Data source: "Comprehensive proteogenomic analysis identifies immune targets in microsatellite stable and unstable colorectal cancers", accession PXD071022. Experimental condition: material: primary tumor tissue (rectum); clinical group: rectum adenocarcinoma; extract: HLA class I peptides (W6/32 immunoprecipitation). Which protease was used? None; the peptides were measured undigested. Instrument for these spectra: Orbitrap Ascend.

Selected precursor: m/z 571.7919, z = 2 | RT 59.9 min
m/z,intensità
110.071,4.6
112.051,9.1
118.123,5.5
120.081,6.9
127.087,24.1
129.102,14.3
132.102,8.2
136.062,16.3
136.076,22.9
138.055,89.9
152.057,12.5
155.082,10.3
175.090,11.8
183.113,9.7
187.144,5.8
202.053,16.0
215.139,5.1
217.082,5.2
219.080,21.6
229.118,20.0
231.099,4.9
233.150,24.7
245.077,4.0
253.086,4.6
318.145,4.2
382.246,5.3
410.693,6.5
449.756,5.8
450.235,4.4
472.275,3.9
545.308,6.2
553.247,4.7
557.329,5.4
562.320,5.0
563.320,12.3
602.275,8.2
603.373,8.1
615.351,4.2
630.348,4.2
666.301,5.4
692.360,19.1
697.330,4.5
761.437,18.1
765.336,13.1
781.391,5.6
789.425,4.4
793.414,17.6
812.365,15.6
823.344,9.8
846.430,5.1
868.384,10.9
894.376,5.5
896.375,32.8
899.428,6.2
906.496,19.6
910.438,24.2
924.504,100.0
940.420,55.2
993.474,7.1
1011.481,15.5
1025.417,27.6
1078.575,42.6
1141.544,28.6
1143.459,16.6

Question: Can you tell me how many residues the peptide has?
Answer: 10 residues.

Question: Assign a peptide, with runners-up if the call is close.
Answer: AM[Oxidation]YGTKLETI
P(correct): 0.99

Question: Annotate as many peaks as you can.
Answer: 132.102 y1, 233.150 y2, 603.373 y5, 761.437 y7, 924.504 y8, 219.080 b2, 781.391 b7, 910.438 b8, 1011.481 b9, 215.139 y2-H2O, 906.496 y8-H2O, 155.082 b2-CH4SO, 318.145 b3-CH4SO, 846.430 b8-CH4SO, 993.474 b9-H2O, 450.235 int YGTK, 472.275 int TKLE, 136.076 imm Y

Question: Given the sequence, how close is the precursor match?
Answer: The calculated value is m/z 571.7917, and the resulting error is +0.3 ppm.

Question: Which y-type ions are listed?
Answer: y1, y2, y5, y7 and y8.

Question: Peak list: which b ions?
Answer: b2, b7, b8 and b9.

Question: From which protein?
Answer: Peripheral plasma membrane protein CASK (CASK, O14936), residues 814 to 823.